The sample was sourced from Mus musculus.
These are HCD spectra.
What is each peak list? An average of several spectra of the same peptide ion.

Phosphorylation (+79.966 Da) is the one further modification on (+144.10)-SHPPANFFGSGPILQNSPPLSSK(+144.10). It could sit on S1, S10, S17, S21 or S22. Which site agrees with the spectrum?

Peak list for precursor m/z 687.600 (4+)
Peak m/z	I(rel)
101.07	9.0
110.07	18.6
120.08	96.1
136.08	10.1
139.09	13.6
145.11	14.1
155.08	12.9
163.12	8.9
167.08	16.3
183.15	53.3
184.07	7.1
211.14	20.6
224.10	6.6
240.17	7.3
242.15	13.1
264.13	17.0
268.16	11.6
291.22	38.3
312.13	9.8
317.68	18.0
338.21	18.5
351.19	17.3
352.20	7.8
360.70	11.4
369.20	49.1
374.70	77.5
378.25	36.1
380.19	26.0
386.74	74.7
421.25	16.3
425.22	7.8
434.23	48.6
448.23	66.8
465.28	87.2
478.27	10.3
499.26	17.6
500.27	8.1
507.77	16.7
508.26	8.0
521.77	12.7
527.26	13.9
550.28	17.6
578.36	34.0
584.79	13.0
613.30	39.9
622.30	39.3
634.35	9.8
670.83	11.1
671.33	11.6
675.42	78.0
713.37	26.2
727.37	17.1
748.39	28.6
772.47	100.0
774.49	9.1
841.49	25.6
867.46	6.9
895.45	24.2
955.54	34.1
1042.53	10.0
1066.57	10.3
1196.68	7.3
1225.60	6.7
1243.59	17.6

With the modification on S17 there is a fit to y3 at 465.28, y5 at 675.42 and y6 at 772.47; with it on S21 there is not. The assignment to S17 agrees with y3 at 465.28, y5 at 675.42 and y6 at 772.47, while the assignment to S22 does not. Take b11^2+ at 622.30, b13^2+ at 727.37 and b11 at 1243.59: this evidence fits S17 and not S10. The position is S17, as in (+144.10)-SHPPANFFGSGPILQNS(+79.97)PPLSSK(+144.10).

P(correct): 0.99
Peak identities: 772.47 [y6] | 120.08 [imm(F)] | 465.28 [y3] | 675.42 [y5] | 374.70 [b6^2+] | 386.74 [y6^2+] | 448.23 [b7^2+] | 183.15 [int(PI-CO)] | 369.20 [b2] | 613.30 [b11-H2O^2+] | 622.30 [b11^2+] | 291.22 [y1] | 378.25 [y2] | 955.54 [y8-H3PO4] | 578.36 [y4] | 748.39 [b6] | 380.19 [int(PPAN)] | 841.49 [y7-H3PO4] | 895.45 [b7] | 211.14 [int(PI)] | 110.07 [imm(H)] | 338.21 [y5^2+] | 317.68 [b5^2+] | 1243.59 [b11] | 550.28 [b9^2+] | 351.19 [b2-H2O] | 727.37 [b13^2+] | 421.25 [y7-H3PO4^2+] | 145.11 [intact tag] | 527.26 [y8^2+] | 242.15 [int(LQ)] | 584.79 [b10-H2O^2+] | 155.08 [int(GP)] | 521.77 [b8^2+] | 671.33 [b12^2+ M+1] | 268.16 [int(GPI)] | 670.83 [b12^2+] | 478.27 [y8-H3PO4^2+] | 1042.53 [b8] | 634.35 [b5] | 101.07 [imm(Q)] | 352.20 [b2-H2O M+1] | 1196.68 [y10-H3PO4] | 867.46 [a7] | 1225.60 [b11-H2O]